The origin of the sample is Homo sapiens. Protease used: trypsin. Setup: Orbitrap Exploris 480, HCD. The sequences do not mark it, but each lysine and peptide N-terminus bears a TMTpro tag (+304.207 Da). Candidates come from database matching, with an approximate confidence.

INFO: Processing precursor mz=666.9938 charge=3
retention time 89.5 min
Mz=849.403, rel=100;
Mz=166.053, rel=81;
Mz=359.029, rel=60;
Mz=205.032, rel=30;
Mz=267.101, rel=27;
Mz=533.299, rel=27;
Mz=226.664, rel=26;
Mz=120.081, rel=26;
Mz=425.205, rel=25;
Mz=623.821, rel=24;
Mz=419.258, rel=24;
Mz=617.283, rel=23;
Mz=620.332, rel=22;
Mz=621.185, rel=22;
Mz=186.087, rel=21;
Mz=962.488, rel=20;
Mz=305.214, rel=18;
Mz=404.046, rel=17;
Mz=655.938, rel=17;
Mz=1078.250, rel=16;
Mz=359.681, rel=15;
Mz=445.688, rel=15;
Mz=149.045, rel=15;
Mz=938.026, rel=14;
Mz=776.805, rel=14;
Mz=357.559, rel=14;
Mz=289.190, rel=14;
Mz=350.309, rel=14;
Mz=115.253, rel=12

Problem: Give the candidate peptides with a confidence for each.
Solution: {"NNSNDIVNAIMELTM(+15.99)": "98%"}

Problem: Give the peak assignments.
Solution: 166.053 = y1, 267.101 = y2, 419.258 = b1, 533.299 = b2, 620.332 = b3, 849.403 = b5, 962.488 = b6, 305.214 = cleaved tag